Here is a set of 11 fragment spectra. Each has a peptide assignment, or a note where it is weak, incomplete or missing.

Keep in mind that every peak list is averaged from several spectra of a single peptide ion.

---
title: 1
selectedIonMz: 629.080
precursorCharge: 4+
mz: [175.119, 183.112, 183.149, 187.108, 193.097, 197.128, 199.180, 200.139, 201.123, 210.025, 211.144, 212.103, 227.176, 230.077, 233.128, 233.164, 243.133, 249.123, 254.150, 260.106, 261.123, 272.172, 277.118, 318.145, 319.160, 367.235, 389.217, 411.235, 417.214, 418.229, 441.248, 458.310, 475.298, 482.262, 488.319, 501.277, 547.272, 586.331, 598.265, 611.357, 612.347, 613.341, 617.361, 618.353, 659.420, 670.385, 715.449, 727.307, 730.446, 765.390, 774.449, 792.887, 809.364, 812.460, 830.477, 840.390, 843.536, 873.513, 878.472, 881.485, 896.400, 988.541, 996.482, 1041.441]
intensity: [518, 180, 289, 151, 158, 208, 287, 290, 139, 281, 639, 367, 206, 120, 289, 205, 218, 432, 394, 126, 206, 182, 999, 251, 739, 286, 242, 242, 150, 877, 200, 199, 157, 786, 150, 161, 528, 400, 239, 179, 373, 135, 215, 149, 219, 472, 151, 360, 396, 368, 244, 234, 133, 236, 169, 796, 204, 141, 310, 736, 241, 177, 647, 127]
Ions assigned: y4 (475.298) | b6-H2O (612.347) | b6-H2O M+1 (613.341) | y6 (659.420) | y7 (774.449) | y14++ (792.887) | b8-H2O (812.460) | b8 (830.477) | y8 (873.513) | y9 (988.541)
Best candidate: LRATSTISVGYDNFDVDALTARK, probability 0.90

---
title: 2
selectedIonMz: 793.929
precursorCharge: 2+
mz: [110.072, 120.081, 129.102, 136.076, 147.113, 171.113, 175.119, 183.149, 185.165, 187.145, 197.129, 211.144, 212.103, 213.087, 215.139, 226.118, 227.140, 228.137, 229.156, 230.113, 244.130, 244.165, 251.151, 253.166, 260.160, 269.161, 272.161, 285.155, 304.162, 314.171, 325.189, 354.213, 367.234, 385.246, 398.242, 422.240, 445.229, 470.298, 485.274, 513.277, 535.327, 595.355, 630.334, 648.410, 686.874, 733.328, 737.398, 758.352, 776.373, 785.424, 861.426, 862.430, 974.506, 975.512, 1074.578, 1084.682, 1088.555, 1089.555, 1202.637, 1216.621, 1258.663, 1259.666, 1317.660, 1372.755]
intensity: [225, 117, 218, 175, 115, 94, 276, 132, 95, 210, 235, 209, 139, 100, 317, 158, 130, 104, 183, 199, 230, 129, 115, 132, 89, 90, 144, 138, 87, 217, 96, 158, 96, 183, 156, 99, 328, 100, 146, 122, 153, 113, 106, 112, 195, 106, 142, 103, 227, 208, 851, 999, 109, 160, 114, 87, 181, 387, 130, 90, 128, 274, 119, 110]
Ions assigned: y1 (175.119) | b2-NH3 (253.166) | y3-NH3 (354.213) | b4 (513.277) | y13++ (737.398) | precursor-NH3++ (785.424) | y10 (1074.578) | b11 (1216.621) | y12 (1317.660)
Best candidate: LRNEGMMLALSPVR, probability 0.90

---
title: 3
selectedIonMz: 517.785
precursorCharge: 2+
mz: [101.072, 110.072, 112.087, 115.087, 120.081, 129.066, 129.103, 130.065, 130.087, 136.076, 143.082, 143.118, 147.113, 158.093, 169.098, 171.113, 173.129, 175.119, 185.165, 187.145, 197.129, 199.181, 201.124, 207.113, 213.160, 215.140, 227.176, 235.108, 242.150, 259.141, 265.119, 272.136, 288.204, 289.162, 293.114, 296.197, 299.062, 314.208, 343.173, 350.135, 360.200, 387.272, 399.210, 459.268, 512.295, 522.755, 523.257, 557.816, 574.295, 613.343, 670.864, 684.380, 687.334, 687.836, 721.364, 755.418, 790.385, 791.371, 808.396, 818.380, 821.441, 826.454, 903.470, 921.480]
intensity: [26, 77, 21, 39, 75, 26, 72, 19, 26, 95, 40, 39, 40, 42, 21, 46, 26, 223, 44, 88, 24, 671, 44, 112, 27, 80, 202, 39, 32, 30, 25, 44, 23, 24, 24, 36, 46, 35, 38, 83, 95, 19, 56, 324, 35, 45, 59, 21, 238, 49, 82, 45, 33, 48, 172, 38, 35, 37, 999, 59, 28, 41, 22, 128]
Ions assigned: imm R-NH3 (112.087) | imm F (120.081) | int VA-CO (143.118) | y1-NH3 (158.093) | int VA (171.113) | int LS-CO (173.129) | y1 (175.119) | a2 (199.181) | int LS (201.124) | int SF-CO (207.113) | b2 (227.176) | int SF (235.108) | y2-NH3 (272.136) | y2 (289.162) | b3-H2O (296.197) | b3 (314.208) | y3-NH3 (343.173) | int SFD (350.135) | y3 (360.200) | y4 (459.268) | y5 (574.295) | y6 (721.364) | y7-H2O (790.385) | y7-NH3 (791.371) | y7 (808.396) | y8-H2O (903.470) | y8 (921.480)
Best candidate: LLSFDVANR, probability 0.99

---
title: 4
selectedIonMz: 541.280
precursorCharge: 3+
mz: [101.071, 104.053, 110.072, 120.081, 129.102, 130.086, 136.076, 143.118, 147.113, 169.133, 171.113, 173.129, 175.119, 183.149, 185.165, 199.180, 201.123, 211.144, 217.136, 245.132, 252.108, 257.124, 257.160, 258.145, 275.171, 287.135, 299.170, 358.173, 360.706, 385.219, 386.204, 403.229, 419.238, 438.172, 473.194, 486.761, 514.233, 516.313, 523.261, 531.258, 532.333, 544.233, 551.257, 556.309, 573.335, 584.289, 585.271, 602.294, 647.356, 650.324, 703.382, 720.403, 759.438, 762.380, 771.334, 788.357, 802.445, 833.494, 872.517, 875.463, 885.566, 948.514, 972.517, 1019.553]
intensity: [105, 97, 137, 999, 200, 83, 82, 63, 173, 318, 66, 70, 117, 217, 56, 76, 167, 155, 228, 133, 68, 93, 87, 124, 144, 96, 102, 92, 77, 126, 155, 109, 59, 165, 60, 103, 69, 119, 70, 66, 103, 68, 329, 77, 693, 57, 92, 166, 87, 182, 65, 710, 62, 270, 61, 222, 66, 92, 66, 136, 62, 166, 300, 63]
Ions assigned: imm Q (101.071) | imm M (104.053) | imm F (120.081) | y1-H2O (129.102) | y1-NH3 (130.086) | int GL-CO (143.118) | y1 (147.113) | int GL (171.113) | a2 (217.136) | b2 (245.132) | int QQ (257.124) | y2-H2O (257.160) | y2-NH3 (258.145) | y2 (275.171) | int GLQ (299.170) | y6++ (360.706) | y3-H2O (385.219) | y3-NH3 (386.204) | y3 (403.229) | b5-H2O (514.233) | y4 (516.313) | y5-NH3 (556.309) | y5 (573.335) | b6-H2O (585.271) | y6-NH3 (703.382) | y6 (720.403) | b8-H2O (771.334) | y7 (833.494) | y8 (948.514) | y9 (1019.553)
Best candidate: LMATN[Deamidated]AADIFGLQQK, probability 0.99

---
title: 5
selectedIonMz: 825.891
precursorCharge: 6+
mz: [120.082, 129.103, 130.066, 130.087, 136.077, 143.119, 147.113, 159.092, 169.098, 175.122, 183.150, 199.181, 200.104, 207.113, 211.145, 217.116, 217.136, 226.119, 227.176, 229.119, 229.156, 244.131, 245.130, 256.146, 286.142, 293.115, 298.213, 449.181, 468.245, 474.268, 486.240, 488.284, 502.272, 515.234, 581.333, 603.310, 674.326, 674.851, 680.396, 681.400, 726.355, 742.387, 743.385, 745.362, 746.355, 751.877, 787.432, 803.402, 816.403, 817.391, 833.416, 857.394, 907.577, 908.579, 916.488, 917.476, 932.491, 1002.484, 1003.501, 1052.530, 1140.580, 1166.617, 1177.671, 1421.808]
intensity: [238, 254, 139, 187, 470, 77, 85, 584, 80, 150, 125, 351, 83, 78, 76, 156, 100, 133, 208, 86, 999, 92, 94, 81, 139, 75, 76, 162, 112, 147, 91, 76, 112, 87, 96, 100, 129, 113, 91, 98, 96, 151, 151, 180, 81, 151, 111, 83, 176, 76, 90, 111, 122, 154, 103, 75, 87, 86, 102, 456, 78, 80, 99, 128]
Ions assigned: imm Y (136.077) | y1 (175.122) | b2 (229.119) | b3 (286.142) | y4 (474.268) | y6 (726.355) | y7 (857.394) | y9-NH3 (1052.530) | y10 (1140.580)
Best candidate: LN[Deamidated]GEGLQHEDGHSHIQSLTIPNC[Carbamidomethyl]ISYDPAYAYEVAVIMHDGLER, probability 0.60

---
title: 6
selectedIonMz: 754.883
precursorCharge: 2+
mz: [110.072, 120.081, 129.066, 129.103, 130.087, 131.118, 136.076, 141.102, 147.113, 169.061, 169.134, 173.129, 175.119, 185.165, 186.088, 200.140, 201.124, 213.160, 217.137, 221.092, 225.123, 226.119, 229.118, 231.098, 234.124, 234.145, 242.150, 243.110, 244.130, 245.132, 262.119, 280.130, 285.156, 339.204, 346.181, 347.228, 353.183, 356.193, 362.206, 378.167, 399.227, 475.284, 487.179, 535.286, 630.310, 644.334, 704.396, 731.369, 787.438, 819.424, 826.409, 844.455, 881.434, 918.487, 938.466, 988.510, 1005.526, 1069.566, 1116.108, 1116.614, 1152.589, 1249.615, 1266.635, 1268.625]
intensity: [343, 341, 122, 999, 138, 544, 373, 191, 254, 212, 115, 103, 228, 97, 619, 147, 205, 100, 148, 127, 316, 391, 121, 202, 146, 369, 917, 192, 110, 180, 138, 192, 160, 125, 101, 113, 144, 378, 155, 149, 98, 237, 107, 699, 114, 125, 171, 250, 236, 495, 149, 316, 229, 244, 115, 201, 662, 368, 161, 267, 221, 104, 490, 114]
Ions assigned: imm F (120.081) | y1-H2O (129.103) | y1-NH3 (130.087) | y1 (147.113) | b2-NH3 (225.123) | y2 (234.145) | b2 (242.150) | y3 (362.206) | y4 (475.284) | y6 (704.396) | y7 (819.424) | y8 (918.487) | y9-NH3 (988.510) | y9 (1005.526) | y10 (1152.589) | y11-H2O (1249.615)
Best candidate: LQN[Deamidated]FSVDTQLQSK, probability 0.99

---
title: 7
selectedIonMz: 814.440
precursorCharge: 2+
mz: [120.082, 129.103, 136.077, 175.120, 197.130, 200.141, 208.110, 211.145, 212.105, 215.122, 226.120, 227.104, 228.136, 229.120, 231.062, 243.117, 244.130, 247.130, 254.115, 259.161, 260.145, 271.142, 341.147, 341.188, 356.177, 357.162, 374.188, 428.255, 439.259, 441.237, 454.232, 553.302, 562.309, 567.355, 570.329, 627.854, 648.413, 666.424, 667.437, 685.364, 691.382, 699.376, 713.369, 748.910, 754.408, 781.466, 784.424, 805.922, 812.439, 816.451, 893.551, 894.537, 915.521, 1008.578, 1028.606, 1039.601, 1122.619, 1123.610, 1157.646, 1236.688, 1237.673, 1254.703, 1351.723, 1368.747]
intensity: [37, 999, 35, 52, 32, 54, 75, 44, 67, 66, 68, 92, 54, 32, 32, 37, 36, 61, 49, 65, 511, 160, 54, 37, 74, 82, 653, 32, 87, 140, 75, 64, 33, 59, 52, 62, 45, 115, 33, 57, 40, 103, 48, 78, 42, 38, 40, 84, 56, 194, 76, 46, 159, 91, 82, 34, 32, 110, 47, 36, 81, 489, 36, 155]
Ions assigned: int NL-CO (200.141) | int NP (212.105) | int PE (227.104) | int NL (228.136) | y2-H2O (229.120) | int DD (231.062) | b2-NH3 (243.117) | y2 (247.130) | b2 (260.145) | int NPE (341.147) | b3-H2O (356.177) | b3-NH3 (357.162) | b3 (374.188) | int PEIV (439.259) | int NPEI (454.232) | int PEIVK (567.355) | y11++ (627.854) | int PEIVKV (666.424) | int PEIVKV M+1 (667.437) | b12++ (691.382) | b6 (713.369) | b7 (812.439) | y7 (816.451) | y8 (915.521) | y9 (1028.606) | b9 (1039.601) | y10 (1157.646) | y11-H2O (1236.688) | y11-NH3 (1237.673) | y11 (1254.703) | y12-NH3 (1351.723) | y12 (1368.747)
Best candidate: MKNPEIVKVNLDDL, probability 0.99

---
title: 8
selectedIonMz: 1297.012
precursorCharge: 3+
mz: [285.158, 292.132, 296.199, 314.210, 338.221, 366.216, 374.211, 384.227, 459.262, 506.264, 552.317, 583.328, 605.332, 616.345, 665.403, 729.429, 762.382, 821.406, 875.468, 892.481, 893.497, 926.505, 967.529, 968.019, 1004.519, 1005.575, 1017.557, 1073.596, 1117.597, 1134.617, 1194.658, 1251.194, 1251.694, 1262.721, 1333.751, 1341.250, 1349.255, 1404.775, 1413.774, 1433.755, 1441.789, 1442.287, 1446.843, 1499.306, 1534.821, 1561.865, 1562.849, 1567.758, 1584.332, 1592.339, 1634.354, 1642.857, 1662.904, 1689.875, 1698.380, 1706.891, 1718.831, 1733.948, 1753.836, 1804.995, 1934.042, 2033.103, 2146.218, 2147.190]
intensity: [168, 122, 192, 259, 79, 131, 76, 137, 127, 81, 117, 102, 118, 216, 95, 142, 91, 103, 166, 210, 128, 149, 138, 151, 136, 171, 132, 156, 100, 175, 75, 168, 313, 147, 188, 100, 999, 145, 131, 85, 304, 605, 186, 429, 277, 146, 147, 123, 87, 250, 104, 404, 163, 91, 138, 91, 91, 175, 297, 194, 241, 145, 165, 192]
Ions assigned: int YQ (292.132) | b3-H2O (296.199) | b3 (314.210) | b4-H2O (459.262) | int PVNQI (552.317) | b5 (605.332) | y6 (616.345) | int PVNQIL (665.403) | y7 (729.429) | b7 (821.406) | y8-NH3 (875.468) | y8 (892.481) | y8 M+1 (893.497) | y18++ (967.529) | y18++ M+1 (968.019) | y9 (1005.575) | y20++ (1073.596) | y10-NH3 (1117.597) | y10 (1134.617) | y23++ (1251.194) | y23++ M+1 (1251.694) | y11 (1262.721) | y12 (1333.751) | y25++ (1349.255) | y26-NH3++ (1404.775) | b27-H2O++ (1433.755) | y27++ (1441.789) | y27++ M+1 (1442.287) | y13 (1446.843) | y29++ (1534.821) | y14 (1561.865) | y14 M+1 (1562.849) | y30++ (1592.339) | y31-NH3++ (1634.354) | y31++ (1642.857) | y15 (1662.904) | y32-NH3++ (1698.380) | y32++ (1706.891) | y16 (1733.948) | y17 (1804.995) | y18 (1934.042) | y19 (2033.103) | y20 (2146.218) | y20 M+1 (2147.190)
Best candidate: LVTYQTDAN[Deamidated]GQPVNQILVEAATDIAKELYLGAVVDR, probability 0.98

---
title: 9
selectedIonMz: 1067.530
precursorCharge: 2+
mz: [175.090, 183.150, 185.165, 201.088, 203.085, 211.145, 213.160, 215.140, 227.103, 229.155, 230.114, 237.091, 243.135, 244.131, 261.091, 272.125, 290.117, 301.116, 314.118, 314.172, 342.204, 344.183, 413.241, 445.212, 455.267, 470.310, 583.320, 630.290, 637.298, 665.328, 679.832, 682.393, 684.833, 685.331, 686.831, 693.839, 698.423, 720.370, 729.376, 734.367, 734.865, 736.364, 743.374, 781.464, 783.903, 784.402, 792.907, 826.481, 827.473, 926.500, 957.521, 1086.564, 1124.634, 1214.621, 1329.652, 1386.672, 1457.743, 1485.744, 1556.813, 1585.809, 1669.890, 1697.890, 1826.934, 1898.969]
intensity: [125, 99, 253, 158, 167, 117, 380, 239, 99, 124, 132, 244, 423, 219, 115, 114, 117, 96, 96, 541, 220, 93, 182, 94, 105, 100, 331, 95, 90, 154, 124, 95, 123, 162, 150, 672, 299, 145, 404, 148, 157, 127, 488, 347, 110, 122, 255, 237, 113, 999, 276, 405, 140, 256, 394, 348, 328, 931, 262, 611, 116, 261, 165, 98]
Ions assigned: int AM-CO (175.090) | int VL-CO (185.165) | int EA (201.088) | int AM (203.085) | int VL (213.160) | int LE-CO (215.140) | y2 (237.091) | int LE (243.135) | int ME (261.091) | int DGV (272.125) | y3-H2O (290.117) | int QDG (301.116) | int LEA (314.172) | int VLE (342.204) | int VLEA (413.241) | int LEAM (445.212) | b4 (470.310) | b11++ (665.328) | b12-H2O++ (684.833) | b12-NH3++ (685.331) | b12++ (693.839) | b6 (698.423) | b13-H2O++ (734.367) | b13-NH3++ (734.865) | b13++ (743.374) | b14-H2O++ (783.903) | b14-NH3++ (784.402) | b14++ (792.907) | b7 (826.481) | b7 M+1 (827.473) | b8 (957.521) | b9 (1086.564) | b10 (1214.621) | b11 (1329.652) | b12 (1386.672) | a13 (1457.743) | b13 (1485.744) | a15 (1669.890) | b15 (1697.890) | b16 (1826.934)
Best candidate: LLSRLDQMEQDGVVLEAMS, probability 0.99

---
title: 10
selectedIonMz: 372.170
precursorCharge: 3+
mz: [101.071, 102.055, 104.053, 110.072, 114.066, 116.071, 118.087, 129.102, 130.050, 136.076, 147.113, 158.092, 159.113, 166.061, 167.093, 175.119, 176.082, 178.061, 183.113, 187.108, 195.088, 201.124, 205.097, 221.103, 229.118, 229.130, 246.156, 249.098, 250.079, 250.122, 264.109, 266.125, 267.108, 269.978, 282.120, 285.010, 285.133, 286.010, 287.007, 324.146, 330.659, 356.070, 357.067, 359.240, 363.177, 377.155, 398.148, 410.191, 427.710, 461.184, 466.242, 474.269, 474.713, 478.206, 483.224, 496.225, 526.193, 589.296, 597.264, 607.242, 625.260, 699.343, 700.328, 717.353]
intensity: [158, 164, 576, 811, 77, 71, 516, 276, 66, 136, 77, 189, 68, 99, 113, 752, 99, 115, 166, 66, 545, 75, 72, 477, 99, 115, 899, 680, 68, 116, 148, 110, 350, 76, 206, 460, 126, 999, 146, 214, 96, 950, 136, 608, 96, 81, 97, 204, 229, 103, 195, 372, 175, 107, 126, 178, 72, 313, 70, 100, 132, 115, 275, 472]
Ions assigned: imm Q (101.071) | imm E (102.055) | imm M (104.053) | imm H (110.072) | y1-NH3 (158.092) | y1 (175.119) | y2-NH3 (229.130) | y2 (246.156) | y3 (359.240) | b3 (398.148) | y7++ (427.710) | y4 (474.269) | y8-H2O++ (483.224) | y5 (589.296) | y6-H2O (699.343) | y6-NH3 (700.328) | y6 (717.353)
Best candidate: MEHQDDLAR, probability 0.99

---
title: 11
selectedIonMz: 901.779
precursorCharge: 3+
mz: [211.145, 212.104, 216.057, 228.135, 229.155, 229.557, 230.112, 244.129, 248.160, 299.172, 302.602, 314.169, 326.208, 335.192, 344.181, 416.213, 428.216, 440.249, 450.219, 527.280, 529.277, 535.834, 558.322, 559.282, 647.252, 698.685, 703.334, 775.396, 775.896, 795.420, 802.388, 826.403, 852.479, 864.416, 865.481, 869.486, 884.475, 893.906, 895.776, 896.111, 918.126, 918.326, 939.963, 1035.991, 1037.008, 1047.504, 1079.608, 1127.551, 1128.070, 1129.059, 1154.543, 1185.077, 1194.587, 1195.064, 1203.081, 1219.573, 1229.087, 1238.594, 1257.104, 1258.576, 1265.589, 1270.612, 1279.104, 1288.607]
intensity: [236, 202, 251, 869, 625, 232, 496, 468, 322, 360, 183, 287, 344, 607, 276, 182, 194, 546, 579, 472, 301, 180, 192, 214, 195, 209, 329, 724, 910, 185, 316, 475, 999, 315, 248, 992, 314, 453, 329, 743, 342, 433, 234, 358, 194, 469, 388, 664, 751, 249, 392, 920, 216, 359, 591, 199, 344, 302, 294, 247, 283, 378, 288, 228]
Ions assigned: b2 (228.135) | y2 (248.160) | b3 (299.172) | y3 (335.192) | y4 (450.219) | b14++ (775.396) | b14++ M+1 (775.896) | y21+++ (802.388) | precursor-H2O+++ (895.776) | precursor-NH3+++ (896.111) | b17++ (939.963) | y18++ (1047.504) | b20++ (1127.551) | b20++ M+1 (1128.070) | y10 (1154.543) | b21++ (1185.077) | y21-NH3++ (1194.587) | y21++ (1203.081) | b22-H2O++ (1219.573) | y22++ (1238.594) | b23-NH3++ (1270.612) | b23++ (1279.104)
Best candidate: LNAPVDEQGRTRPDLSEIFDDSTK, probability 0.90

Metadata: In terms of species, the sample is from Escherichia coli. Method used for fragmentation: HCD.